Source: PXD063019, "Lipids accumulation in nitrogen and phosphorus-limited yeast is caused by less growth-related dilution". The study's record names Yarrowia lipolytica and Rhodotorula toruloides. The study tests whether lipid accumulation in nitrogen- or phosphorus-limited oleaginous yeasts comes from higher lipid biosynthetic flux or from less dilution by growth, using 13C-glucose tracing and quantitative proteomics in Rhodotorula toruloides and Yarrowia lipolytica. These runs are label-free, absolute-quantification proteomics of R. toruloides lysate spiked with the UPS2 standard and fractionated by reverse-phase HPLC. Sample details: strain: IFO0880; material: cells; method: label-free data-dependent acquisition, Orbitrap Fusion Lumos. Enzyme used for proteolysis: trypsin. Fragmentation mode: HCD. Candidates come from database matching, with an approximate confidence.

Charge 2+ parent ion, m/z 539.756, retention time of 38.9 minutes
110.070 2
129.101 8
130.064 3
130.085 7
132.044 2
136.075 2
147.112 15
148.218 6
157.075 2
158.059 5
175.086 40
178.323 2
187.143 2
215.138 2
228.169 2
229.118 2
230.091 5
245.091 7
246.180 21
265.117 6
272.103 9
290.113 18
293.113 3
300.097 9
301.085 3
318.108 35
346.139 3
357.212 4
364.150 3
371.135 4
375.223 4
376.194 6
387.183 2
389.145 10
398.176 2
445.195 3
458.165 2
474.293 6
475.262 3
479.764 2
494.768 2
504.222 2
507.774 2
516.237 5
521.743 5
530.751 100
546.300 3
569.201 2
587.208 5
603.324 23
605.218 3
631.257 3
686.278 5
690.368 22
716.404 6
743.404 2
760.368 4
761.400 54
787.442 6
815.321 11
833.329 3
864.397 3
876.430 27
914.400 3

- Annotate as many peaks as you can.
  y1 +K 147.112, y2 +V 246.180, y3 +E 375.223, y4 +V 474.293, y6 +SE 690.368, y7 +A 761.400, y8 +D 876.430, b2 +W[Oxidation]D 318.108, b3 +A 389.145, b5 +SE 605.218, b7 +VE 833.329, y1-H2O 129.101, y1-NH3 130.085, y2-H2O 228.169, y3-H2O 357.212, b2-H2O 300.097, b3-H2O 371.135, b4-H2O 458.165, b5-H2O 587.208, b6-H2O 686.278, b7-H2O 815.321, a1 175.086, a2 290.113, prec-H2O^2 530.751, EV internal 229.118, ASEV internal 387.183, SEVE internal 445.195

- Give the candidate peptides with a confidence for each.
  W[Oxidation]DASEVEVK
Confidence: probable, 90%

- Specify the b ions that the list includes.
  b2, b3, b5 and b7.

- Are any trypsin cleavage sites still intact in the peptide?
  Zero missed sites.

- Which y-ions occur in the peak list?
  y1, y2, y3, y4, y6, y7 and y8.

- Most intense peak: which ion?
  m/z 530.751 represents prec-H2O^2, namely the whole peptide after loss of water.